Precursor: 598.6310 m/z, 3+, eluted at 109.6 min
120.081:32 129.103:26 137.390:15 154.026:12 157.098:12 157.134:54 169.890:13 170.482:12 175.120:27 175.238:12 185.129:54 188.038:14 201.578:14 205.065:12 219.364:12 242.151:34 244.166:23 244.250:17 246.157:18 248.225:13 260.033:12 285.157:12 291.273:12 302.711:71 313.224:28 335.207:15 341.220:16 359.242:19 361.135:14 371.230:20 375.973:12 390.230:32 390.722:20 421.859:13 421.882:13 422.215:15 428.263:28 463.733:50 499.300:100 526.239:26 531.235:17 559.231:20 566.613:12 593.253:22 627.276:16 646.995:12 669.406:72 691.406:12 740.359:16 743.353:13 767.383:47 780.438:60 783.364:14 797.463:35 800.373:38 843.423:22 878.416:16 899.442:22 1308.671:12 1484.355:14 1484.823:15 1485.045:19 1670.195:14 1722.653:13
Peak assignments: 175.12 = y1 +R, 246.16 = y2 +A, 359.24 = y3 +L, 526.24 = y4 +S(+79.97), 767.38 = y7 +GLA, 185.13 = b2 +AL, 242.15 = b3 +G, 341.22 = b4 +V, 743.35 = b9, 800.37 = b10 +G, 899.44 = b11 +V, 428.26 = y4-H3PO4, 499.30 = y5-H3PO4, 669.41 = y7-H3PO4, 335.21 = y7-H3PO4^2, 797.46 = y8-H3PO4, 878.42 = y8-NH3, 157.13 = a2, 313.22 = a4, 129.10 = int. GV-CO, 157.10 = int. GV, 285.16 = int. GVQ
Putative peptide: ALGVGGAGC(+57.02)GVQGLAS(+79.97)LAR
Match probability: 0.99
Elemental formula: C71H125N24O26PS
Calculated monoisotopic mass: 1792.8655 Da
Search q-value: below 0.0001
Protein's organism: Homo sapiens
Order taken from the database: A1-L2, G5-C9, G13-A15

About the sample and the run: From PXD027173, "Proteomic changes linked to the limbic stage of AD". The sample is from Homo sapiens. Conditions of this sample: material: brain tissue, perirhinal cortex; clinical group: Alzheimer's disease (Braak stage III-IV); extract: Fe(III)-IMAC phosphopeptide enrichment. Digestion enzyme: trypsin. Precursors were fragmented using HCD; instrument: Q Exactive HF.